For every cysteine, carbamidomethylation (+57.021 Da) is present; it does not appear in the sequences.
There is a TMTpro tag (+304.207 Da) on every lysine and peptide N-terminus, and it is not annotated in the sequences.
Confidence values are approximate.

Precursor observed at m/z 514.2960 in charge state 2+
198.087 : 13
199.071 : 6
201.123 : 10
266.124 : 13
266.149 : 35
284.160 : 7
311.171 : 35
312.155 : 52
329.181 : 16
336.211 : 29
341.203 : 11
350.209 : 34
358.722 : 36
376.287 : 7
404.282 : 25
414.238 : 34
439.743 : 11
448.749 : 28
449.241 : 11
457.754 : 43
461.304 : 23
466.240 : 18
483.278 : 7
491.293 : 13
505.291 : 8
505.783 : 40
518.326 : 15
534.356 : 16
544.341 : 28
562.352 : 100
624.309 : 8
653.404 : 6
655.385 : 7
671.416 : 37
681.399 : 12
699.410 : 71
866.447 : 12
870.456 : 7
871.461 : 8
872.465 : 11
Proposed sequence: VGTHQS[Dehydrated]L, probability 0.85
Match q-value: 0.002
Neutral mass: 1026.577 Da
Order not shown by the fragments: none
Interpreted peaks:
m/z 562.352: b(3)
m/z 699.410: b(4)
m/z 312.155: y(3)-17
m/z 505.783: precursor-17^2
m/z 671.416: a(4)
m/z 311.171: y(3)-18
m/z 350.209: b(4)^2
m/z 414.238: b(5)^2
m/z 544.341: b(3)-18
m/z 448.749: b(6)^2
m/z 404.282: b(1)
m/z 461.304: b(2)
m/z 466.240: y(4)
m/z 534.356: a(3)
m/z 329.181: y(3)
m/z 198.087: int. QS[Dehydrated]
m/z 266.124: int. HQ
m/z 681.399: b(4)-18
m/z 341.203: b(4)-18^2
m/z 439.743: b(6)-18^2
m/z 201.123: y(2)
m/z 505.291: precursor-18^2
m/z 624.309: y(6)
m/z 376.287: a(1)

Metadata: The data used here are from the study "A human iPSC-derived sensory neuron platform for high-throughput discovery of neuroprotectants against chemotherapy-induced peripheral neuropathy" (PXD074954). The sample analysed here came from Homo sapiens. Sample conditions: run type: fraction series; extract: Fe-NTA phosphopeptide enrichment; fraction: 23. Digestion of the proteins employed trypsin. Setup: Orbitrap Ascend, HCD.